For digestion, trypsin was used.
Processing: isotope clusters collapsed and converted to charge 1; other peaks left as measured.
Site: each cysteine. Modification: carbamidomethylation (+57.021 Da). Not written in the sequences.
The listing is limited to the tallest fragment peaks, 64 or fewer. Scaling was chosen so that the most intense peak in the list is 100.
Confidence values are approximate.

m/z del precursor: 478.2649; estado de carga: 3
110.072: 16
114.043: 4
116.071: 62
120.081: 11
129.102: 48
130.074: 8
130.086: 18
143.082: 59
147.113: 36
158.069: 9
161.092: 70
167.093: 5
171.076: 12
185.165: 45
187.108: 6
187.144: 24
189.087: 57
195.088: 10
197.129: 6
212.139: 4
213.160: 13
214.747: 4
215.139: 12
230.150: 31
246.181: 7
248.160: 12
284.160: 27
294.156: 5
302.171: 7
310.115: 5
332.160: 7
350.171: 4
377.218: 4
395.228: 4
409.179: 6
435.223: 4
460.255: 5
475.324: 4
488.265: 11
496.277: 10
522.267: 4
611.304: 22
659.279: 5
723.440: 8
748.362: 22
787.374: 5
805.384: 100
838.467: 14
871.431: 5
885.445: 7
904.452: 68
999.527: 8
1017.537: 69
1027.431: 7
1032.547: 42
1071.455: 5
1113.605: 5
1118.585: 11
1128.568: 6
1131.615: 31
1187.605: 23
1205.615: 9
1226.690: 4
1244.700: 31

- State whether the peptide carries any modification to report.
  No, none to report.

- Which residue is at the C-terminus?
  It is lysine (K).

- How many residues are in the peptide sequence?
  A total of 13 residues.

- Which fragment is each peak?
  110.07: imm H, 120.08: imm F, 129.10: y1-H2O, 130.09: y1-NH3, 147.11: y1, 161.09: a2, 171.08: b2-H2O, 189.09: b2, 246.18: y2, 284.16: b3-H2O, 294.16: int(VGH), 302.17: b3, 310.12: int(GHD), 332.16: int(TFT-H2O), 350.17: int(TFT), 377.22: int(FTK), 475.32: y4, 488.27: y8²⁺, 723.44: y6, 838.47: y7, 1032.55: y9, 1113.61: y10-H2O, 1131.62: y10, 1187.61: b11, 1226.69: y11-H2O, 1244.70: y11

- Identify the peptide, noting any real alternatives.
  {"STLVGHDTFTKVK": "99%"}

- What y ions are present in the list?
  y1, y2, y4, y6, y7, y8, y9, y10 and y11.